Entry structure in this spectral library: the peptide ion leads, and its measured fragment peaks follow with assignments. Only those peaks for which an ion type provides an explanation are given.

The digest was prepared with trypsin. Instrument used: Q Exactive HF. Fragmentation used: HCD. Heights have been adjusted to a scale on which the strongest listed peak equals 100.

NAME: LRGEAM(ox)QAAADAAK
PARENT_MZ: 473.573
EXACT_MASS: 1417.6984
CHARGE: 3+
peak_mz,rel_int,Ion
101.071,25,Imm-Q
115.087,14,int. AA-CO
129.102,59,y1-H2O
130.086,33,y1-NH3
143.082,9,int. AA
147.113,58,y1
200.139,8,y2-H2O
218.150,37,y2
253.166,11,b2-NH3
258.108,34,int. GEA
271.177,7,y3-H2O
289.187,36,y3
327.210,10,b3
329.145,29,int. AAAD
337.667,44,b6^2
401.697,8,b7^2
404.214,20,y4
428.262,11,a4
456.254,45,b4
475.251,34,y5
499.297,20,a5
527.293,100,b5
546.288,97,y6
610.328,18,b6-CH4SO
617.325,54,y7
674.327,61,b6
727.373,8,y8-H2O
728.357,25,y8-NH3
774.393,11,a7
802.386,20,b7
Confidence: confident

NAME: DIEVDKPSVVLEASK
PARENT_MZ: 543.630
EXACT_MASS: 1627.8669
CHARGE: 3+
peak_mz,rel_int,Ion
102.055,2,Imm-E
129.102,36,y1-H2O
130.086,5,y1-NH3
147.112,6,y1
201.123,100,a2
211.107,3,b2-H2O
215.139,2,int. IE-CO
216.134,2,y2-H2O
229.118,9,b2
234.144,7,y2
243.133,2,int. IE
244.128,11,int. DK
266.149,2,int. PSV-H2O
284.160,3,int. PSV
305.181,6,y3
358.160,4,b3
383.227,5,int. PSVV
416.213,2,y4-H2O
434.224,6,y4
465.269,2,y9^2
529.316,4,y10^2
547.308,7,y5
586.828,2,y11^2
625.353,2,int. PSVVLE
636.362,2,y12^2
646.376,6,y6
691.877,5,y13-H2O^2
700.883,7,y13^2
745.442,2,y7
832.479,3,y8
911.518,2,y9-H2O
929.528,33,y9
1057.618,2,y10
1172.647,2,y11
Confidence: confident

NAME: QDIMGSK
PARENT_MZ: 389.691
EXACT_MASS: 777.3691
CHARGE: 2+
peak_mz,rel_int,Ion
101.071,5,a1
104.053,13,Imm-M
129.102,85,y1-H2O
130.086,67,y1-NH3
147.113,96,y1
201.123,37,int. DI-CO
216.133,11,y2-H2O
226.082,35,b2-H2O
227.066,8,b2-NH3
229.118,5,int. DI
234.144,28,y2
244.092,7,b2
273.155,10,y3-H2O
276.101,5,int. MGS
291.166,100,y3
339.165,14,b3-H2O
340.149,11,b3-NH3
357.176,5,b3
380.686,45,precursor-H2O^2
404.196,5,y4-H2O
422.206,76,y4
470.206,4,b4-H2O
527.227,12,b5-H2O
535.290,19,y5
650.316,13,y6
Confidence: confident

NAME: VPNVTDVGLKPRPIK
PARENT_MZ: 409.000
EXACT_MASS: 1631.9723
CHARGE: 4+
peak_mz,rel_int,Ion
129.102,100,y1-H2O
130.086,32,y1-NH3
147.113,66,y1
169.133,9,a2
197.128,11,b2
303.539,6,y8^3
311.170,13,b3
336.561,23,y9^3
369.752,11,y6^2
384.232,7,y14^4
454.804,40,y8^2
504.339,28,y9^2
527.246,25,int. PNVTD
561.854,9,y10^2
562.353,9,y10^2 isotope
610.402,68,y5
612.373,26,y11^2
626.312,8,b6
661.911,9,y12^2
662.411,10,y12^2 isotope
718.930,12,y13^2
738.498,12,y6
908.597,11,y8
Confidence: confident

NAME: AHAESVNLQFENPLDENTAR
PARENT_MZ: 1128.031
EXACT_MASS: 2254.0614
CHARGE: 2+
peak_mz,rel_int,Ion
110.071,16,Imm-H
175.118,18,y1
181.108,15,a2
209.102,100,b2
246.154,4,y2
280.139,48,b3
338.145,4,int. HAE
347.202,8,y3
381.184,6,a4
391.166,5,b4-H2O
409.180,32,b4
461.245,11,y4
478.201,12,b5-H2O
496.213,19,b5
567.287,11,a6
577.270,36,b6-H2O
590.286,38,y5
595.280,21,b6
692.301,5,b7-NH3
705.310,9,y6
709.322,26,b7
794.412,4,a8
804.389,5,b8-H2O
822.409,24,b8
898.426,4,y8-NH3
915.449,50,y8
932.450,5,b9-H2O
950.457,19,b9
1029.490,27,y9
1092.510,7,y19^2
1097.523,11,b10
1119.528,17,precursor-NH3^2
1158.531,28,y10
1226.575,8,b11
1305.600,45,y11
1340.618,9,b12
1416.637,10,y12-NH3
1433.663,30,y12
1546.736,16,y13
1660.784,26,y14
1759.850,6,y15
Confidence: fairly confident